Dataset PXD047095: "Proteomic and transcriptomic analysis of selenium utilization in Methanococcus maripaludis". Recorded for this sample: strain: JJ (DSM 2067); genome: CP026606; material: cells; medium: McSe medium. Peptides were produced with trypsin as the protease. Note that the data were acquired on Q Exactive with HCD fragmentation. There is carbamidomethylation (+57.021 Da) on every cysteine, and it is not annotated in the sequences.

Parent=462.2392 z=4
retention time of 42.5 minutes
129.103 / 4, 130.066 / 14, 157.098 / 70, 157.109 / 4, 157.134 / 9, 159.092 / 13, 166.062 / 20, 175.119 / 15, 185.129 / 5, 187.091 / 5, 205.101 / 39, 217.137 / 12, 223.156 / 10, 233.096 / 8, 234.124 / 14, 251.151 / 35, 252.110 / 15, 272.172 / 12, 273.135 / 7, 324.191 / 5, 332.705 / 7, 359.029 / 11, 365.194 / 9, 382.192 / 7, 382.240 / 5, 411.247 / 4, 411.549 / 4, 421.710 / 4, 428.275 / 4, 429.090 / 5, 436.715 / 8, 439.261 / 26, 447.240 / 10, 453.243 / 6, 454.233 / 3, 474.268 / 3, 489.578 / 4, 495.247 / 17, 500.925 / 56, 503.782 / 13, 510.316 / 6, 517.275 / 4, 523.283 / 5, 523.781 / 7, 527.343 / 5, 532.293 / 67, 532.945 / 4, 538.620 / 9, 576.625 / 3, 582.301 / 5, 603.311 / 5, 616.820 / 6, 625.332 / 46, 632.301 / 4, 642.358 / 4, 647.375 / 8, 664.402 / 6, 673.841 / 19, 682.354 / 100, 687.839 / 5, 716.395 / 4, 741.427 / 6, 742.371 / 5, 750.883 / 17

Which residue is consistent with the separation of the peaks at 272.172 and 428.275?
The spacing of 156.103 matches arginine (R), whose residue mass is 156.101.

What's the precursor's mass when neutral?
1844.928 Da, the result of (m/z minus 1.00728) times 4.

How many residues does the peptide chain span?
15 residues.

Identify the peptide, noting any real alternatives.
1. TMIHNWGENVHVRPR - 99%

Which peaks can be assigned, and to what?
157.11: y1-H2O, 159.09: Imm-W, 175.12: y1, 205.10: a2, 223.16: internal-IH-CO, 233.10: b2, 251.15: internal-IH, 252.11: internal-HN, 272.17: y2, 324.19: y5-NH3^2, 332.71: y5^2, 365.19: internal-IHN, 382.19: internal-MIH, 382.24: y6^2, 411.25: y3-NH3, 428.28: y3, 439.26: y7^2, 500.93: y12^3, 503.78: y8^2, 510.32: y4-NH3, 523.28: y9-H2O^2, 523.78: y9-NH3^2, 527.34: y4, 532.29: y9^2, 538.62: y13^3, 582.30: y14^3, 616.82: y10-NH3^2, 625.33: y10^2, 647.38: y5-NH3, 664.40: y5, 673.84: y11-NH3^2, 682.35: y11^2, 742.37: y12-NH3^2, 750.88: y12^2

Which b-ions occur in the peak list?
b2.

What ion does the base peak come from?
The ion y11^2 gives the peak at m/z 682.354; it corresponds to the last 11 residues (NWGENVHVRPR), charge 2+.

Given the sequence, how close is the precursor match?
The expected m/z is 462.2377, making the error +3.3 ppm.

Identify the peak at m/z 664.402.
It is y5 at m/z 664.402: the last 5 residues (HVRPR), charge 1+.